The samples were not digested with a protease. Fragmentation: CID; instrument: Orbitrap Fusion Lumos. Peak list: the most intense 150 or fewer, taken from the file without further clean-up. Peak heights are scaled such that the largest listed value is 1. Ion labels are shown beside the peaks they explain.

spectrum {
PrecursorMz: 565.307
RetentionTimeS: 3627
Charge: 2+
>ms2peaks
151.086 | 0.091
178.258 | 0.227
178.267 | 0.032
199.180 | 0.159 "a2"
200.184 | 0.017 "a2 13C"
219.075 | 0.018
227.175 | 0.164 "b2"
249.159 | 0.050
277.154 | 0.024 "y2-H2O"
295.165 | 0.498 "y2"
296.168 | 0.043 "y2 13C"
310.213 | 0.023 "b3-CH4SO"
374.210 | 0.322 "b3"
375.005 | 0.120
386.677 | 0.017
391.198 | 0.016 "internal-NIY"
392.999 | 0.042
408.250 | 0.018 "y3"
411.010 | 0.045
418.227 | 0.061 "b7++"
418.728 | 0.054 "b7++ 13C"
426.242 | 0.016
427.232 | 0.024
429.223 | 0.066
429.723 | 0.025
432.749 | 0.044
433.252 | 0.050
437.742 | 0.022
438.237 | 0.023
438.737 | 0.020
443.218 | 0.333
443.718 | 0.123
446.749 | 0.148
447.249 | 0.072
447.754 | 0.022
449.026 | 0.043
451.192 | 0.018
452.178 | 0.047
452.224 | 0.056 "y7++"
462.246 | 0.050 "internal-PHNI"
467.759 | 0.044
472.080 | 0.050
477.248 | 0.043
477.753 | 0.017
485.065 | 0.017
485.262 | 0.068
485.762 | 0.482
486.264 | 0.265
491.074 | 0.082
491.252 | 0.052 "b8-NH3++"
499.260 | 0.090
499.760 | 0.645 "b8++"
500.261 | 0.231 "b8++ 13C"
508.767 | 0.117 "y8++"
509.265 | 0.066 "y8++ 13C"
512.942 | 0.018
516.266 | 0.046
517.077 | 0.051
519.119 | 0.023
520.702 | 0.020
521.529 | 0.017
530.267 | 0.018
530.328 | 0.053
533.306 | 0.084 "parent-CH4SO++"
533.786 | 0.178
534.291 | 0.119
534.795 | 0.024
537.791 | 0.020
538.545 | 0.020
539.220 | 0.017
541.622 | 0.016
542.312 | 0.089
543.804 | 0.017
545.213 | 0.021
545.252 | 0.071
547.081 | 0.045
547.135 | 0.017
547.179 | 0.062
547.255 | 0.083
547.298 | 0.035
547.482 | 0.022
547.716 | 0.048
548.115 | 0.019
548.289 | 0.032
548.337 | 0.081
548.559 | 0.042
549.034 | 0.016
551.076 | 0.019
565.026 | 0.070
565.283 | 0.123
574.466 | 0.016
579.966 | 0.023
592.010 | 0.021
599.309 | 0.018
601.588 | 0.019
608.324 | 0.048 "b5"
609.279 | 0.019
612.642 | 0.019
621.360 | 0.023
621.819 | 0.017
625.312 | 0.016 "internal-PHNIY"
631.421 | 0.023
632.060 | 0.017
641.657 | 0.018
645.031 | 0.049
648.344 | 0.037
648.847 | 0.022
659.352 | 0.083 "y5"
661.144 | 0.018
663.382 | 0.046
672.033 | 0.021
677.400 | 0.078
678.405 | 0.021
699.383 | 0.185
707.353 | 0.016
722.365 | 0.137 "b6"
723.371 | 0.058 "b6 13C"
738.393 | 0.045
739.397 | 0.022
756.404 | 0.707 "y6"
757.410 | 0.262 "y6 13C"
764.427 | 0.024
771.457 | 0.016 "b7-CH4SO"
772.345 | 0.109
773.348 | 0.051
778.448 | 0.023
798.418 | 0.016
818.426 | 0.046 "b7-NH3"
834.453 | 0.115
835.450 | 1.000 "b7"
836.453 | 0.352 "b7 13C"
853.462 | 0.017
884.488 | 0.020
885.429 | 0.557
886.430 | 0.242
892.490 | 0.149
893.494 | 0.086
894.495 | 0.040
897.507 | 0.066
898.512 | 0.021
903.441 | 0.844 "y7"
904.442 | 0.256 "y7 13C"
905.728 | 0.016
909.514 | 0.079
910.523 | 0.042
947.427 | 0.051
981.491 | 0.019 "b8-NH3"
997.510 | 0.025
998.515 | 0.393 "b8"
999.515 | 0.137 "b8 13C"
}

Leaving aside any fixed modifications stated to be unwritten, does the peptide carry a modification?
Yes, it carries oxidation on M3.

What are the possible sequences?
IIM[+15.9949]PHNIYL, probability 99%

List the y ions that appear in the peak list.
y2, y3, y5, y6, y7 and y8.